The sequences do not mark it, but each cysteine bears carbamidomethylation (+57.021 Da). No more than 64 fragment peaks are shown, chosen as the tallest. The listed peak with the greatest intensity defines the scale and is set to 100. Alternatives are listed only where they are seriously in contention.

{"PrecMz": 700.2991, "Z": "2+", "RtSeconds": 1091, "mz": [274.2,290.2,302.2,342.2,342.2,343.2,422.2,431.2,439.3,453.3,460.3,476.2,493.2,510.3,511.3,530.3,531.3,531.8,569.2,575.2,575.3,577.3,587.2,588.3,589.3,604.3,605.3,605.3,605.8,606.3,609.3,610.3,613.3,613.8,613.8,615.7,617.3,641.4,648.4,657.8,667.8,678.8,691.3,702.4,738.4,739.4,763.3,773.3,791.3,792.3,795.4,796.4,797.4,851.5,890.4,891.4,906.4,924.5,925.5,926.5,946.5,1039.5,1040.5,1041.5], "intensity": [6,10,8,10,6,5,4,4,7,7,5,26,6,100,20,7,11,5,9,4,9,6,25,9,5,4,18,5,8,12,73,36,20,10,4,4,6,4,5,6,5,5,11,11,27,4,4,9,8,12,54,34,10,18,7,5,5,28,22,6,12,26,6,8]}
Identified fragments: 290.2 [y2] | 453.3 [y3] | 510.3 [y4] | 609.3 [y5] | 795.4 [y6] | 924.5 [y7] | 1039.5 [y8] | 613.3 [y9 2+] | 476.2 [b4] | 605.3 [b5] | 791.3 [b6] | 890.4 [b7] | 493.2 [y4-NH3] | 906.4 [y7-H2O] | 587.2 [b5-H2O] | 773.3 [b6-H2O] | 577.3 [a5] | 763.3 [a6] | 691.3 [parent-H2O 2+] | 511.3 [y4 M+1] | 588.3 [b5-H2O M+1] | 610.3 [y5 M+1] | 796.4 [y6 M+1] | 891.4 [b7 M+1] | 1040.5 [y8 M+1]
Matches:
- SSWDEWVGYDR [99%]
Matched intensity: 64%
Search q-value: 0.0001
Protein's organism: Saccharomyces cerevisiae
Neutral mass: 1398.584 Da

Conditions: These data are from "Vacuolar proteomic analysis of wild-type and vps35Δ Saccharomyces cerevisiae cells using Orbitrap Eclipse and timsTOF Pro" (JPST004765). The sample material stems from Saccharomyces cerevisiae. The sample: strain: BY4741; material: isolated vacuoles; genotype: vps35 deletion; time: stationary phase. Enzyme: trypsin. Fragment m/z values are accurate only to about 0.5.